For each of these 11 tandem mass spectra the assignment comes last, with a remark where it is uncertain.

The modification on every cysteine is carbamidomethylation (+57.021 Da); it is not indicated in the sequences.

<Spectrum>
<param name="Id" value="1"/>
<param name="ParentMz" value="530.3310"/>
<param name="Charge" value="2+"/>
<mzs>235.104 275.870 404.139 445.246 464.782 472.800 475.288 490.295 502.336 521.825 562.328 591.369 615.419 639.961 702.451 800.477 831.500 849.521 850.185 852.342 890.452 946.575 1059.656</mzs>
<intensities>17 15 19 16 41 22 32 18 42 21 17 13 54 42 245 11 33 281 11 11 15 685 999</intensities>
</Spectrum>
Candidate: LPFSIK[+86.0368]IR 90%
What each peak is: 502.336 y_3, 615.419 y_4, 702.451 y_5, 849.521 y_6, 946.575 y_7, 445.246 b_4, 464.782 y_7-18^2+, 521.825 parent-17^2+, 1059.656 parent, 562.328 internal FSIK[+86.0368]

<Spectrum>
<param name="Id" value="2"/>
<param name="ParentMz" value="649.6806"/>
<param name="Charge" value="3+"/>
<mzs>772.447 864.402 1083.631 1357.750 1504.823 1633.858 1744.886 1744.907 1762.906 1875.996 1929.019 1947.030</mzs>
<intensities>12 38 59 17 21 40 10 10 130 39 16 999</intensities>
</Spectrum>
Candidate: ALEEFHHPK[+86.0368]LSLFHR 85%; else something else 15%
What each peak is: 772.447 y_6, 1083.631 y_8, 1357.750 y_10, 1504.823 y_11, 1633.858 y_12, 1762.906 y_13, 1875.996 y_14, 864.402 b_7, 1744.886 y_13-18, 1947.030 parent

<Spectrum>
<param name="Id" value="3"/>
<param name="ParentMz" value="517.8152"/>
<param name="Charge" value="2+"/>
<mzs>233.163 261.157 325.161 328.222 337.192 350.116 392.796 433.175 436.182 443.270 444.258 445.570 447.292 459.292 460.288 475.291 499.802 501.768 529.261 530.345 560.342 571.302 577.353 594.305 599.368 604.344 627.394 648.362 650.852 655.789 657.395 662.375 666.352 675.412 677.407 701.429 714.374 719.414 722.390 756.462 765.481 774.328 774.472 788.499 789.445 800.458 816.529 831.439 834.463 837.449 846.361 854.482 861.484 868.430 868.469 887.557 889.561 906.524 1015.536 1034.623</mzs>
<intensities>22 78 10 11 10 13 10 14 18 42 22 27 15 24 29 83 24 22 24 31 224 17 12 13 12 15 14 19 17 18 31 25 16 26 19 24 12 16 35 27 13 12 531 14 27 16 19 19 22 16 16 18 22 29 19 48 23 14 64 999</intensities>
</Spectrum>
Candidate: FLK[+86.0368]TVVNK 90%
What each peak is: 459.292 y_4, 560.342 y_5, 887.557 y_7, 261.157 b_2, 475.291 b_3, 675.412 b_5, 774.472 b_6, 657.395 b_5-18, 756.462 b_6-18, 233.163 a_2, 447.292 a_3, 1034.623 parent

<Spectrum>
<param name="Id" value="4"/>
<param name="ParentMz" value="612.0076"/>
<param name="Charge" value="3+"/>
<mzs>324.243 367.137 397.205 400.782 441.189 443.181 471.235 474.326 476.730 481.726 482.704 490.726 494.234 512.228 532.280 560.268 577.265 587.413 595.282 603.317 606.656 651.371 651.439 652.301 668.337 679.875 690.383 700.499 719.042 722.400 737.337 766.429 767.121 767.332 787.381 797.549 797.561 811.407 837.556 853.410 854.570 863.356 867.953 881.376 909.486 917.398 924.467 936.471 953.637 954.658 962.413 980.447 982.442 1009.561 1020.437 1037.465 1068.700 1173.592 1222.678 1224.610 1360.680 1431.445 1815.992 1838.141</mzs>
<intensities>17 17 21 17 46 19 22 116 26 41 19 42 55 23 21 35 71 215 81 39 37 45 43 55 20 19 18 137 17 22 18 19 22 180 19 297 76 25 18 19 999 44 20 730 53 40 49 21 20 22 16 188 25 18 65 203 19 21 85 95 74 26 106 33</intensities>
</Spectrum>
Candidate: HNELTGDNVGPLILK[+86.0368]K 90%
What each peak is: 474.326 y_3, 587.413 y_4, 700.499 y_5, 797.549 y_6, 854.570 y_7, 953.637 y_8, 494.234 b_4, 595.282 b_5, 652.301 b_6, 767.332 b_7, 881.376 b_8, 441.189 b_8^2+, 980.447 b_9, 490.726 b_9^2+, 1037.465 b_10, 1360.680 b_13, 577.265 b_5-18, 863.356 b_8-18, 481.726 b_9-18^2+, 1020.437 b_10-17, 651.439 internal PLILK[+86.0368]

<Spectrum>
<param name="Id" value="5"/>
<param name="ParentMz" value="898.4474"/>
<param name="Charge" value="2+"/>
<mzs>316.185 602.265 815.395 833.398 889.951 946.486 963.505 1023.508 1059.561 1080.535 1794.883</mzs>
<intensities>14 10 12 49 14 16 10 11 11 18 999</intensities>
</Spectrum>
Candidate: TK[+86.0368]EYELLSDELNQK 40%; else something else 60%
What each peak is: 833.398 y_7, 946.486 y_8, 1059.561 y_9, 316.185 b_2, 963.505 b_7, 815.395 y_7-18, 889.951 parent-17^2+

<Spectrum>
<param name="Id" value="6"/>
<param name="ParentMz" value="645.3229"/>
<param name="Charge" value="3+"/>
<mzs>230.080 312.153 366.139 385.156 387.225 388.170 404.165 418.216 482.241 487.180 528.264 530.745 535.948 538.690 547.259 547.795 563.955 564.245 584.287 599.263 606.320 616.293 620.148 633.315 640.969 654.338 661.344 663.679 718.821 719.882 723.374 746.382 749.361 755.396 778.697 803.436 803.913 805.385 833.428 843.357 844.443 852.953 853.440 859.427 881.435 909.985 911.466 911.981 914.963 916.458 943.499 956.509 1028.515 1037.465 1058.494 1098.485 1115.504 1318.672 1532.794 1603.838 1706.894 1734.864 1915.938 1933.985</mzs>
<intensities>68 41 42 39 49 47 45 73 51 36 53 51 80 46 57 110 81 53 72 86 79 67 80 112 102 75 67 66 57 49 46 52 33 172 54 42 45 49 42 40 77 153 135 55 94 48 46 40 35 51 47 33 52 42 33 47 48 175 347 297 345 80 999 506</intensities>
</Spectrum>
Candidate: DNTAK[+86.0368]LFDSTTLEHQK 40%; else something else 60%
What each peak is: 755.396 y_6, 943.499 y_8, 1058.494 y_9, 1318.672 y_11, 1532.794 y_12, 1603.838 y_13, 852.953 y_14^2+, 230.080 b_2, 616.293 b_5, 844.443 y_14-17^2+, 599.263 b_5-17, 859.427 b_7-17, 530.745 b_9-18^2+, 387.225 internal TAK[+86.0368]

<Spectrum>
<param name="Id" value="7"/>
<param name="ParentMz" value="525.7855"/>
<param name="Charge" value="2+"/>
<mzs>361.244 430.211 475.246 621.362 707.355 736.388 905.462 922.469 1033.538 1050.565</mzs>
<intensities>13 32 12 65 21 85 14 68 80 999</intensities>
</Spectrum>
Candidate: KWDPYK[+86.0368]K 80%; else KWDPYKK[+86.0368] 10%
Positional isomers that this scan does not fully resolve.
What each peak is (best match): 361.244 y_2, 621.362 y_4, 736.388 y_5, 922.469 y_6, 430.211 b_3, 1050.565 parent

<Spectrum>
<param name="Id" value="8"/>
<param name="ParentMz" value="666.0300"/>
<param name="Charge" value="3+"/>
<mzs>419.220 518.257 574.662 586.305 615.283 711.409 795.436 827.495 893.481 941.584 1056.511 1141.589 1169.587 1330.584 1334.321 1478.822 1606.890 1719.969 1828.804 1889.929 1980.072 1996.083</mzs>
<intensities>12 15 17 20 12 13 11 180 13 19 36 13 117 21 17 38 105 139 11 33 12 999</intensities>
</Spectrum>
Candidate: FELQGSGHSLLPK[+86.0368]EIVR 35%; else something else 65%
What each peak is: 827.495 y_6, 711.409 y_12^2+, 1478.822 y_13, 1606.890 y_14, 1719.969 y_15, 518.257 b_4, 1056.511 b_10, 1169.587 b_11, 795.436 y_14-17^2+, 1141.589 a_11, 1996.083 parent

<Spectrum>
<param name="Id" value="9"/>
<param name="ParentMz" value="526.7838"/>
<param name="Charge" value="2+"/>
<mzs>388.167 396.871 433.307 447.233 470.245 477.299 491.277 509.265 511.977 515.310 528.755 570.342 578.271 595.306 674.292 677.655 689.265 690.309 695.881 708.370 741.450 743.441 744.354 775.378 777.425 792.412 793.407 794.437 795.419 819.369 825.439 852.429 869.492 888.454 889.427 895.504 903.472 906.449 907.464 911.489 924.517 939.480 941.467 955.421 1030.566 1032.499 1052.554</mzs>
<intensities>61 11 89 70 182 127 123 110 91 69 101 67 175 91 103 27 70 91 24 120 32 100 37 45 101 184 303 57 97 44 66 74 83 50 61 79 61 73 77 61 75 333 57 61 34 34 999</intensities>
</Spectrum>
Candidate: IFK[+86.0368]MWNK 90%
What each peak is: 447.233 y_3, 578.271 y_4, 939.480 y_6, 470.245 y_6^2+, 792.412 b_5, 906.449 b_6, 775.378 b_5-17, 888.454 b_6-18, 889.427 b_6-17, 1052.554 parent

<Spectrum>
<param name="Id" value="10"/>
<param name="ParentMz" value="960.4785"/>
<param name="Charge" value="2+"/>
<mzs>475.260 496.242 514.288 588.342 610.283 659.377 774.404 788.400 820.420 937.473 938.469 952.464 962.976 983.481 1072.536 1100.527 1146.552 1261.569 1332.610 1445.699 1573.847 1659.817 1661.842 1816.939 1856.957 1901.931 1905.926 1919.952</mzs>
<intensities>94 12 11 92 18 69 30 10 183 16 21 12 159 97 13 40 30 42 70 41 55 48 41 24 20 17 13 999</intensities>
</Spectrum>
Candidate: M[+15.9949]IK[+86.0368]LADYYPINSDFK 90%
What each peak is: 496.242 y_4, 610.283 y_5, 820.420 y_7, 983.481 y_8, 1146.552 y_9, 1261.569 y_10, 1332.610 y_11, 1445.699 y_12, 1659.817 y_13, 475.260 b_3, 588.342 b_4, 659.377 b_5, 774.404 b_6, 937.473 b_7, 1100.527 b_8, 1072.536 a_8, 1919.952 parent, 514.288 internal K[+86.0368]LAD

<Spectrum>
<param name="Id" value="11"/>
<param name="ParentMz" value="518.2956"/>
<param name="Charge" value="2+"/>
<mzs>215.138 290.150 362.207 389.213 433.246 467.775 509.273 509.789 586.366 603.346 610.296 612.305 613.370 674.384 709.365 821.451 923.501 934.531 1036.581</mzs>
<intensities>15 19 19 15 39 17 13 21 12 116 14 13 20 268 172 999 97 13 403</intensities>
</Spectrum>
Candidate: TIFAK[+86.0368]VDR 90%
What each peak is: 290.150 y_2, 389.213 y_3, 603.346 y_4, 674.384 y_5, 821.451 y_6, 934.531 y_7, 467.775 y_7^2+, 215.138 b_2, 362.207 b_3, 433.246 b_4, 509.789 parent-17^2+

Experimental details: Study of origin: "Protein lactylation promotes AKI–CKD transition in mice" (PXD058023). Sample from Mus musculus. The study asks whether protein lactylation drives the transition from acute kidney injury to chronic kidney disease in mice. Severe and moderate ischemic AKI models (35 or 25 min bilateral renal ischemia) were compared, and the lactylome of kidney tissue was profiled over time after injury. enzyme=trypsin. Mass spectrometer used: timsTOF Pro. Peaks come from MaxQuant's processed lists, in which most multiply charged fragments are given as 1+.